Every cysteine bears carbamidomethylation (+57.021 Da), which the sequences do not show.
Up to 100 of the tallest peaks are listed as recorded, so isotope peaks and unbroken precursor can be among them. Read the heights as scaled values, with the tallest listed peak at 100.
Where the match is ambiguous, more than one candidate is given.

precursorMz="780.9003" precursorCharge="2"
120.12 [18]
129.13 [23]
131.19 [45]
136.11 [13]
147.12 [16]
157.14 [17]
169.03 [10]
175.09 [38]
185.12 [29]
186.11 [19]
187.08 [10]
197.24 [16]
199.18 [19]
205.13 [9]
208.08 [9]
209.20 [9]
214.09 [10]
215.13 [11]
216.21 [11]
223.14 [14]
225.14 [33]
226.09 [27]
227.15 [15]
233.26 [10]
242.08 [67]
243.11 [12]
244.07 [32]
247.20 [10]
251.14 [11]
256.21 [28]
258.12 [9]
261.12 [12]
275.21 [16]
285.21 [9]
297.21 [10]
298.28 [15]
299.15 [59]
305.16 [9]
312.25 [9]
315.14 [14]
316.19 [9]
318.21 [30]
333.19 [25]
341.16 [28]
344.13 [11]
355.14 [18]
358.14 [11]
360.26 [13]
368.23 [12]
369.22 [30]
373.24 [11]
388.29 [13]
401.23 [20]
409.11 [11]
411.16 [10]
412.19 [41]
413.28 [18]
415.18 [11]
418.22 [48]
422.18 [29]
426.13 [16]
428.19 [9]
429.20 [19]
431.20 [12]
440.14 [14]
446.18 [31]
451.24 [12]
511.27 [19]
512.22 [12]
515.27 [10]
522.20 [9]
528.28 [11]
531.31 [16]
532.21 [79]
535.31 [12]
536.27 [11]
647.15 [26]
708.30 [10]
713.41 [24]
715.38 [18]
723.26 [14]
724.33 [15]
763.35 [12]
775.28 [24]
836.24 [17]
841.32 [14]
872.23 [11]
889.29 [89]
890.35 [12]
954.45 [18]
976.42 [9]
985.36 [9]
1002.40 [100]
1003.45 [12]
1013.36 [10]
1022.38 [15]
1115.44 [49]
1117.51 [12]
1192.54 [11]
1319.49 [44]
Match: LQGFIINQDYGHR (99%)
Modified residues: none; Molecular formula: C70H105N21O20; Mass error: +1.0 ppm; Share of listed intensity explained: 44%; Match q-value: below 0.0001
Fragment annotation:
- immonium F, 120.12
- immonium Y, 136.11
- y1, 175.09
- a2, 214.09
- b2-17, 225.14
- b2, 242.08
- b3, 299.15
- y2, 312.25
- y3, 369.22
- y6^2, 388.29
- a4, 418.22
- b4-18, 428.19
- b4-17, 429.20
- b4, 446.18
- a5, 531.31
- y4, 532.21
- y5, 647.15
- y12^2, 724.33
- y6, 775.28
- y7, 889.29
- y7 isotope, 890.35
- y8-17, 985.36
- y8, 1002.40
- y8 isotope, 1003.45
- y9, 1115.44
- b10, 1192.54
- y11, 1319.49

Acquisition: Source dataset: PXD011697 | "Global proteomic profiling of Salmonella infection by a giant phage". The sample was sourced from Salmonella phage SPN3US. Enzyme: trypsin. Acquired on Orbitrap Fusion Lumos. Fragment m/z values are accurate only to about 0.5.